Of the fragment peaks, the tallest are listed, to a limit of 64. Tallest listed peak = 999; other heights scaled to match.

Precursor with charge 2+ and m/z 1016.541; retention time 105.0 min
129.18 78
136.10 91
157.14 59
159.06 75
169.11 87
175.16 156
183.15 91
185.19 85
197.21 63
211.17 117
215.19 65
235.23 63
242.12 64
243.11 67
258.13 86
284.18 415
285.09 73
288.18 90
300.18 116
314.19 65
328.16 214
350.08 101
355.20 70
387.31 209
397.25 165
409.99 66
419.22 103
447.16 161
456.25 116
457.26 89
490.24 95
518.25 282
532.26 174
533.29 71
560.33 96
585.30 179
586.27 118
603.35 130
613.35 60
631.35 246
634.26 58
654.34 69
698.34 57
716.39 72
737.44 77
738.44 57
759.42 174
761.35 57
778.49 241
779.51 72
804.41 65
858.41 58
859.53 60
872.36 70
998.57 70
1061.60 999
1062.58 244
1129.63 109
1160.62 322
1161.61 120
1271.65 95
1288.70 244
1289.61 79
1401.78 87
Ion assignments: y1 175.16 | y2 288.18 | y3 387.31 | y6 778.49 | y9 1061.60 | y10 1160.62 | y11 1288.70 | y12 1401.78 | b2 211.17 | b4 397.25 | b5 560.33 | b6 631.35 | b8 872.36 | y1-H2O 157.14 | y11-NH3 1271.65 | b6-H2O 613.35 | a2 183.15 | a5 532.26 | a6 603.35 | a7 716.39 | immonium Y 136.10 | y6 13C 779.51 | y9 13C 1062.58 | y10 13C 1161.61 | y11 13C 1289.61
Rank 1: LPADYALQVPADYIDVLR (confident)
PTMs: none | Molecular formula: C94H146N22O28 | Explained intensity: 52% | Bonds covered: 11 of 17 | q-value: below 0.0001 | Protein match: Ribulokinase (MSMEI_1673, I7F995) | Location: 57-74 | Taxon: Mycolicibacterium smegmatis | Measured neutral mass: 2031.067 Da | Order taken from the database: L1-P2, A3-D4, P10-D12, Y13-D15

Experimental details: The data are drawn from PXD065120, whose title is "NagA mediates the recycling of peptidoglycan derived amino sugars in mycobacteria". organism=Mycolicibacterium smegmatis. Conditions of this sample: material: whole cells; medium: Middlebrook 7H9; time: mid-exponential phase (OD600 0.8); genotype: nagA deletion mutant. Proteins were digested with trypsin. The instrument in this experiment was Orbitrap Fusion. MS2 resolution: low (0.5 m/z tolerance).